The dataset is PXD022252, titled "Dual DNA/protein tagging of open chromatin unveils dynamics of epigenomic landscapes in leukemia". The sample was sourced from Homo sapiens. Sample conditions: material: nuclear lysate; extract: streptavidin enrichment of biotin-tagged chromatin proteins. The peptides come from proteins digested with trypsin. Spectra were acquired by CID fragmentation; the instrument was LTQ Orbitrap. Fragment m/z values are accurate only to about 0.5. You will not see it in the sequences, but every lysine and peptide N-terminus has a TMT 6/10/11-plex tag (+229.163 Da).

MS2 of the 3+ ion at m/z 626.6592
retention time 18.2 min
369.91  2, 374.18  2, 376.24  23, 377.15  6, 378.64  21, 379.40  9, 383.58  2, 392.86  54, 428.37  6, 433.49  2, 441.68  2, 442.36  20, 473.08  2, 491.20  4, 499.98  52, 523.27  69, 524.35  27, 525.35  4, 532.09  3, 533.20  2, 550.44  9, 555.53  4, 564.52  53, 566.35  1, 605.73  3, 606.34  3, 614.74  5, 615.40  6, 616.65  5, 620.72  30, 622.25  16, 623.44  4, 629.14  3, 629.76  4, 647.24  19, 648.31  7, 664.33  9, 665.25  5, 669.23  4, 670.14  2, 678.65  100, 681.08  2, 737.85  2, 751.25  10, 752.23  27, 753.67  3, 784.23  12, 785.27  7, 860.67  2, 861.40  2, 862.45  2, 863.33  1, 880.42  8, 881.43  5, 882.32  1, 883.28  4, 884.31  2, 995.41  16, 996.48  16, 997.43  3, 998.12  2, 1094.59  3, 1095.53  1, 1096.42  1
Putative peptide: SSQDHVDEEVFK [firm]
Modified residues: only the fixed ones; Bonds covered: 10 of 11; Species: Homo sapiens; Neutral mass: 1876.956 Da
Fragment matches: {"b5++": 392.86, "b6++": 442.36, "b7++": 499.98, "y2": 523.27, "y2 13C": 524.35, "b3": 532.09, "b8++": 564.52, "precursor-H2O+++": 620.72, "y3": 622.25, "y3 13C": 623.44, "b4": 647.24, "b4 13C": 648.31, "b10-H2O++": 669.23, "b10++": 678.65, "y10++": 737.85, "y4": 751.25, "b11++": 752.23, "b5": 784.23, "b5 13C": 785.27, "y5-H2O": 862.45, "y5-H2O 13C": 863.33, "y5": 880.42, "y5 13C": 881.43, "b6": 883.28, "b6 13C": 884.31, "y6": 995.41, "y7": 1094.59, "y7 13C": 1095.53}